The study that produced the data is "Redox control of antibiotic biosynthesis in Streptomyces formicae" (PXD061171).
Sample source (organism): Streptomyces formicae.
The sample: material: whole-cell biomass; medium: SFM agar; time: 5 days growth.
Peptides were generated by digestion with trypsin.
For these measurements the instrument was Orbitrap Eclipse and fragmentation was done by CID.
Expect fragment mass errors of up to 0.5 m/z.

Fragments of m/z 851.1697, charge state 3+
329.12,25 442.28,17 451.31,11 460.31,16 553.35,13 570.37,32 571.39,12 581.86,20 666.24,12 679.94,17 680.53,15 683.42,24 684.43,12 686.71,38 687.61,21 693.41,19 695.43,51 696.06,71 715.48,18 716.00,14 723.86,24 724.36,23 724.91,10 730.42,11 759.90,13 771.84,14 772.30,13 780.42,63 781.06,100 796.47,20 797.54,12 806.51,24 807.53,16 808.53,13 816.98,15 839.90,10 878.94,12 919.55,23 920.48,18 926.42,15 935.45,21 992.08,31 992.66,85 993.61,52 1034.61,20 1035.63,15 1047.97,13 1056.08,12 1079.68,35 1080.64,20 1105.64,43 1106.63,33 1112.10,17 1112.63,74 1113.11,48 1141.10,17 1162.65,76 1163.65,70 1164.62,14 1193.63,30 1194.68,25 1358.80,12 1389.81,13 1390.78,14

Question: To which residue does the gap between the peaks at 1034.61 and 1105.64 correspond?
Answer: Gap: 71.03 | Match: alanine (A) | Residue mass: 71.04

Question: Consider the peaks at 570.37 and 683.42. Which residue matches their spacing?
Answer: A residue mass of 113.08, that of leucine or isoleucine (L/I), matches the observed gap of 113.05.

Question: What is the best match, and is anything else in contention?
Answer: [+304.2071]-LAGFLIDAGPVNSPVLLQIGPR
P(correct): 99%

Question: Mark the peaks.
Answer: 992.66 [y9]; 1162.65 [b9]; 1112.63 [b19^2]; 1163.65 [b9 isotope]; 780.42 [b13^2]; 993.61 [y9 isotope]; 695.43 [y13^2]; 1105.64 [b8]; 1079.68 [y10]; 1106.63 [b8 isotope]; 570.37 [y5]; 992.08 [b17^2]; 1193.63 [y11]; 329.12 [y3]; 1194.68 [y11 isotope]; 723.86 [y14^2]; 683.42 [y6]; 806.51 [b5]; 919.55 [b6]; 1080.64 [y10 isotope]; 1034.61 [b7]; 796.47 [y7]; 693.41 [b4]; 679.94 [b11^2]; 442.28 [y4]; 816.98 [y16^2]; 1035.63 [b7 isotope]; 1390.78 [y13 isotope]; 553.35 [y5-NH3 or b8^2]; 759.90 [y15^2]; 1389.81 [y13]; 797.54 [y7 isotope]; 878.94 [b15^2]; 684.43 [y6 isotope]; 1056.08 [b18^2]; 571.39 [y5 isotope]; 1358.80 [b11]

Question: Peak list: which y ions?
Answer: y3, y4, y5, y6, y7, y9, y10, y11, y13, y14, y15 and y16.

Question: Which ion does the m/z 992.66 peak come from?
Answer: The peak at m/z 992.66 is assigned to y9, which represents the last 9 residues (PVLLQIGPR), charge 1+.

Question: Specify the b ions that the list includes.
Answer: b4, b5, b6, b7, b8, b9, b11, b13, b15, b17, b18 and b19.

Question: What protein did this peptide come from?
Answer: Putative secreted protein (KY5_0172, A0A291Q0G6), residues 360 to 381.